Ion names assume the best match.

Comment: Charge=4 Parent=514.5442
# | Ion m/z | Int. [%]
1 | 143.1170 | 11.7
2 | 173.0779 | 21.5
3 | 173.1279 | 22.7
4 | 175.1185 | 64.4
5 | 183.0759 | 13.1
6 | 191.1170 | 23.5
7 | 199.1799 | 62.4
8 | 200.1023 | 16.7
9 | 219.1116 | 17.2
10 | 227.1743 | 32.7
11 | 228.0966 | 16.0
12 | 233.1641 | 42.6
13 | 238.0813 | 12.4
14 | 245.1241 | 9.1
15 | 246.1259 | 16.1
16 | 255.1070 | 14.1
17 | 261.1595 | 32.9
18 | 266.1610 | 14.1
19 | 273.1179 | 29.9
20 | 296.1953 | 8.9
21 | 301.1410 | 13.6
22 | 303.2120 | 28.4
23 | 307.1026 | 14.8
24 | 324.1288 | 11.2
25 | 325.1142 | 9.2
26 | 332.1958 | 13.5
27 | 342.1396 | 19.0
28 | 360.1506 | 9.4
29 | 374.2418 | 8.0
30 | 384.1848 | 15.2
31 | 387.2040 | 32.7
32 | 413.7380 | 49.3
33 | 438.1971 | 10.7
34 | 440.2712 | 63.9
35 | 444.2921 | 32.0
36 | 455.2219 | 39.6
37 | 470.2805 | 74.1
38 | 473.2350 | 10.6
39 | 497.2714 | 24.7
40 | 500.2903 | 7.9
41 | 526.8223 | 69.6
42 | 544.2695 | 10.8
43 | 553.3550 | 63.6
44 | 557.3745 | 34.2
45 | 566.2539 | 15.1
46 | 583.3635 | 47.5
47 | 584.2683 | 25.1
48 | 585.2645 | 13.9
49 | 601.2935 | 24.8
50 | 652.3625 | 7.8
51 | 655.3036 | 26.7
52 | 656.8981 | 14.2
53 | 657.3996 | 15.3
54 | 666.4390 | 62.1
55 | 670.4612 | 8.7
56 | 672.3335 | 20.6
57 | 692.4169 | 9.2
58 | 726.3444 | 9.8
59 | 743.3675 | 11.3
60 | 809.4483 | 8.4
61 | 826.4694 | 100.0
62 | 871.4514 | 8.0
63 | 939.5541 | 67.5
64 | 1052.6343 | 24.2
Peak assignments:
y1 +R 175.1185
y2 +K 303.2120
y3 +H 440.2712
y4 +L 553.3550
y5 +L 666.4390
y6 +C[+57.0215] 826.4694
y6²⁺ 413.7380
y7 +L 939.5541
y7²⁺ 470.2805
y8 +L 1052.6343
y8²⁺ 526.8223
y9²⁺ +L 583.3635
y10²⁺ +F 656.8981
y11²⁺ +A 692.4169
b2 +[+57.0215]-NT 273.1179
b3 +S 360.1506
b4 +L 473.2350
b5 +A 544.2695
b6 +G 601.2935
b7 +A 672.3335
b8 +A 743.3675
y6-NH3 809.4483
b2-H2O 255.1070
b3-H2O 342.1396
b4-H2O 455.2219
b6-NH3 584.2683
b7-NH3 655.3036
b8-NH3 726.3444
a2 245.1241
internal AF-CO 191.1170
internal LL-CO 199.1799
internal AGA 200.1023
internal AF 219.1116
internal LL 227.1743
internal FL-CO 233.1641
internal FL 261.1595
internal HK 266.1610
internal AFL 332.1958
internal FLL 374.2418
internal LLC[+57.0215] 387.2040
internal LLLC[+57.0215] 500.2903
y10²⁺ 13C 657.3996
Candidates:
  [+57.0215]-NTSLAGAAFLLLC[+57.0215]LLHKR: 70%
  something else: 30%
Precursor neutral mass: 2054.148 Da

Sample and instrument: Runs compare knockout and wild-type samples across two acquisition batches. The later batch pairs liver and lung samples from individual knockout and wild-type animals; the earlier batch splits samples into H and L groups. Conditions of this sample: genotype: wild type. Peptides were produced with trypsin as the protease. MS/MS fragmentation: HCD.